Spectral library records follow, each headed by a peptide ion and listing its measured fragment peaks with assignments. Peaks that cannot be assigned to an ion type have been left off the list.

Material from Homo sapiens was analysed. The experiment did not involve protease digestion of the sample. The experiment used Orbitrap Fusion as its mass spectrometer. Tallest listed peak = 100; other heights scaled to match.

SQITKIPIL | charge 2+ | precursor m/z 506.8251
- 132.102=35 y1
- 198.088=6 b2-H2O
- 199.072=13 b2-NH3
- 216.099=100 b2
- 325.224=6 int ITK-H2O
- 329.182=18 b3
- 342.239=61 y3
- 343.237=24 int ITK
- 430.232=5 b4
- 440.288=15 int TKIP
- 455.325=6 y4
- 456.319=53 int ITKI
- 558.323=8 b5
- 653.399=23 b6-H2O
- 671.410=31 b6
- 684.468=9 y6
- 768.459=10 b7
- 797.552=12 y7
Confidence: almost certain

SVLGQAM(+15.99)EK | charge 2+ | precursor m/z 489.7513
- 101.071=2 immonium Q
- 129.102=2 y1-H2O
- 143.118=2 int LG-CO
- 147.113=3 y1
- 159.113=100 a2
- 171.113=3 int LG
- 186.088=3 int GQ
- 187.108=31 b2
- 219.080=2 int AM(+15.99)
- 257.125=5 int GQA
- 258.145=5 y2-H2O
- 276.156=5 y2
- 277.086=1 int M(+15.99)E
- 299.172=4 int LGQ
- 302.643=2 y5-H2O++
- 330.113=2 int AM(+15.99)E-H2O
- 340.161=1 y6++
- 348.124=2 int AM(+15.99)E
- 359.193=8 y3-CH4SO
- 370.209=3 int LGQA
- 404.160=2 int GQAM(+15.99)
- 423.192=11 y3
- 430.230=12 y4-CH4SO
- 494.229=14 y4
- 558.289=4 y5-CH4SO
- 604.277=3 y5-H2O
- 605.263=4 y5-NH3
- 615.311=45 y6-CH4SO
- 622.287=7 y5
- 661.299=2 y6-H2O
- 662.283=5 y6-NH3
- 679.310=48 y6
- 728.396=53 y7-CH4SO
- 774.385=1 y7-H2O
- 792.395=35 y7
Confidence: almost certain

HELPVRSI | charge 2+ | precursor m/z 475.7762
- 110.071=76 immonium H
- 112.087=2 immonium R-NH3
- 169.134=5 int PV-CO
- 197.129=6 int PV
- 239.115=25 a2
- 249.099=14 b2-H2O
- 256.177=4 int VR
- 267.109=41 b2
- 353.230=4 int PVR
- 358.209=4 y3-NH3
- 362.183=29 b3-H2O
- 366.710=3 b6++
- 380.193=7 b3
- 466.313=5 int LPVR
- 553.345=4 y5-H2O
- 554.331=12 y5-NH3
- 571.357=90 y5
- 666.429=2 y6-H2O
- 667.416=5 y6-NH3
- 684.441=94 y6
- 795.474=12 y7-H2O
- 813.484=100 y7
Confidence: almost certain

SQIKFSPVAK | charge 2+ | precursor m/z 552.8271
- 120.081=17 immonium F
- 130.087=19 y1-NH3
- 147.113=27 y1
- 216.099=100 b2
- 218.151=26 y2
- 648.373=39 y6
- 776.469=44 y7
- 889.553=30 y8
Confidence: almost certain

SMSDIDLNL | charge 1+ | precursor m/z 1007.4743
- 191.085=64 a2
- 219.080=100 b2
- 228.135=7 y2-H2O
- 246.145=5 y2
- 298.140=27 int SDI-H2O
- 306.113=29 b3
- 316.096=12 int MSD-H2O
- 316.151=46 int SDI
- 334.108=30 int MSD
- 344.145=64 int DID
- 403.128=61 b4-H2O
- 421.140=93 b4
- 431.179=75 int SDID
- 506.228=30 a5
- 516.213=30 b5-H2O
- 534.223=35 b5
- 631.242=41 b6-H2O
- 649.252=31 b6
- 762.333=12 b7
Confidence: almost certain